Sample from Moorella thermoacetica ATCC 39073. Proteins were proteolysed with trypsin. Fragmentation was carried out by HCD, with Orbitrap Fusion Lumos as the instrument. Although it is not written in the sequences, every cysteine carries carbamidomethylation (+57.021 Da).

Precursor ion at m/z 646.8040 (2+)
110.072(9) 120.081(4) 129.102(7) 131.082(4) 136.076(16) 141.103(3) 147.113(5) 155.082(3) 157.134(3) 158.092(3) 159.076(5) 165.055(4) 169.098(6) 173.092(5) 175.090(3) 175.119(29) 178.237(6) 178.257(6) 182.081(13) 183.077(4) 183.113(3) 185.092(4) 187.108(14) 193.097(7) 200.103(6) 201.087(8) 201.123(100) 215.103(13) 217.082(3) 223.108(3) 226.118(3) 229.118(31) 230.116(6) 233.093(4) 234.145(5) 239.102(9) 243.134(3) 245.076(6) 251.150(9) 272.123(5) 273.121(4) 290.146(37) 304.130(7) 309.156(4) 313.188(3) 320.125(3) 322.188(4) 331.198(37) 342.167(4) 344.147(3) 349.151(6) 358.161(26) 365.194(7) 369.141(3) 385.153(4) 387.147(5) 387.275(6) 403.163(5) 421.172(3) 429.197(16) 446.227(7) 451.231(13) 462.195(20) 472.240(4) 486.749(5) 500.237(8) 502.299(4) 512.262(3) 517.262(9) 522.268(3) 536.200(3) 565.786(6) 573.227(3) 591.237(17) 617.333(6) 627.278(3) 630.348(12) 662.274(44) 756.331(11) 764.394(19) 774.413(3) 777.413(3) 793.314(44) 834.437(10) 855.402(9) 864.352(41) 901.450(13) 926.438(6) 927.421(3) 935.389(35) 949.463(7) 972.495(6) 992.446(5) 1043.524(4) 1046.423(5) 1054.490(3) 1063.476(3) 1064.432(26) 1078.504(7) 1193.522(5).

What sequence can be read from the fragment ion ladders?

For precursor m/z 646.8040 and charge 2+: neutral mass 1291.593 Da.

The y ions, taken from the C-terminus, build up from water plus a proton (19.018):
y1 147.113: +128.095 = K
y2 234.145: +87.032 = S
y3 331.198: +97.053 = P
y4 446.227: +115.029 = D
y5 517.262: +71.035 = A
y6 630.348: +113.086 = L/I
y7 777.413: +147.065 = F
y8 834.437: +57.024 = G
y9 949.463: +115.026 = D
y10 1078.504: +129.041 = E
y11 1193.522: +115.018 = D
Going from the last y ion to the whole peptide (MH+): 99.08 = V

b series (read from the N-terminus; start 1.007, a proton):
b2 215.103: +214.096 = a gap that fits D + V (order open)
b3 344.147: +129.044 = E

So the match is VDEDGFIADPSK, and its mass works out to 1291.593 Da. Caveat: nothing in these steps tells L from I.

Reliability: near certain, 99%
Ion assignments: immonium F at 120.08, y1-H2O at 129.10, y1 at 147.11, a2 at 187.11, b2 at 215.10, y2 at 234.15, y3-H2O at 313.19, y3 at 331.20, b3 at 344.15, y4-NH3 at 429.20, y4 at 446.23, y5-NH3 at 500.24, y5 at 517.26, y6 at 630.35, y7 at 777.41, y8 at 834.44, y9 at 949.46, y10 at 1078.50, y11 at 1193.52